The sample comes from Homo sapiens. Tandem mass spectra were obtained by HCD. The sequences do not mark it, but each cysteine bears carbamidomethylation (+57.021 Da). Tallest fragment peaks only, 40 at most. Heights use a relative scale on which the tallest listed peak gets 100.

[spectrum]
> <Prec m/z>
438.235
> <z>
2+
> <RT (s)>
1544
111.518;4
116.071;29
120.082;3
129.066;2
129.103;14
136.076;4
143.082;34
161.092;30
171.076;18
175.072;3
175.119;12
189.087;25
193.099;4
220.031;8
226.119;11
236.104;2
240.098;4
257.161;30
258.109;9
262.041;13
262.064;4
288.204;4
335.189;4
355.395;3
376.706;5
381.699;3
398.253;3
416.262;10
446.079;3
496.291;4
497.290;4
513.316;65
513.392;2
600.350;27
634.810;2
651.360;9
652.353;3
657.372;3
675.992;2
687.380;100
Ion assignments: 175.119 -> y1; 288.204 -> y2; 416.262 -> y3; 513.316 -> y4; 257.161 -> y4^2; 600.350 -> y5; 687.380 -> y6; 189.087 -> b2; 398.253 -> y3-18; 496.291 -> y4-17; 335.189 -> y6-18^2; 171.076 -> b2-18; 258.109 -> b3-18; 161.092 -> a2; 175.072 -> int. SS; 226.119 -> int. PQ
Proposed sequence: STSSPQLR (0.99)
Formula: C35H62N12O14 | Calculated monoisotopic mass: 874.4508 Da | Share of listed intensity explained: 68% | Backbone bonds with an ion: 6 of 7 | Protein match: Kallikrein-11 (KLK11, Q9UBX7) | Position in protein: 181-188 | Organism: Homo sapiens | Precursor neutral mass: 874.455 Da